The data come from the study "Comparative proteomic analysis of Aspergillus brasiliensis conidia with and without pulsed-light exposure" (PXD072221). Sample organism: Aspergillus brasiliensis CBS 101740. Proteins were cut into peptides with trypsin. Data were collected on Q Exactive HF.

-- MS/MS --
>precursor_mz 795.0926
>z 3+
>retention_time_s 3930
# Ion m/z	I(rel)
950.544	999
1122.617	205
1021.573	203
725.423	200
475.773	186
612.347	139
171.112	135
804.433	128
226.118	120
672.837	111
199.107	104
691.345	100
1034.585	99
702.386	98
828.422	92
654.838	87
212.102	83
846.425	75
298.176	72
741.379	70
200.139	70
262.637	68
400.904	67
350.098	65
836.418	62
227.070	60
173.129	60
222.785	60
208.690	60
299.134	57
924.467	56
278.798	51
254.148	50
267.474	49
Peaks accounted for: 171.112 -> a2, 199.107 -> b2, 226.118 -> int PQ, 254.148 -> int PVG, 298.176 -> b3, 475.773 -> y9++, 612.347 -> y6, 702.386 -> b7, 725.423 -> y7, 741.379 -> b8-H2O, 804.433 -> y16-NH3++, 828.422 -> b9-H2O, 846.425 -> b9, 950.544 -> y9, 1021.573 -> y10, 1122.617 -> y11
Peptide: TPVGSFLGSLSSQTAPQLGSHAIK - high
PTMs: none
Elemental formula: C105H171N29O34
Theoretical neutral mass: 2382.2543 Da
Error: +0.7 ppm
Intensity explained: 69%
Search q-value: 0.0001
Source protein: acetyl-CoA C-acetyltransferase (ASPBRDRAFT_54834, A0A1L9UIZ2)
Residues: 15-38
Organism: Aspergillus brasiliensis
Residues the ladder does not order: T1-P2, G4-L7, G8-S9, L10-Q13, P16-Q17, G19-K24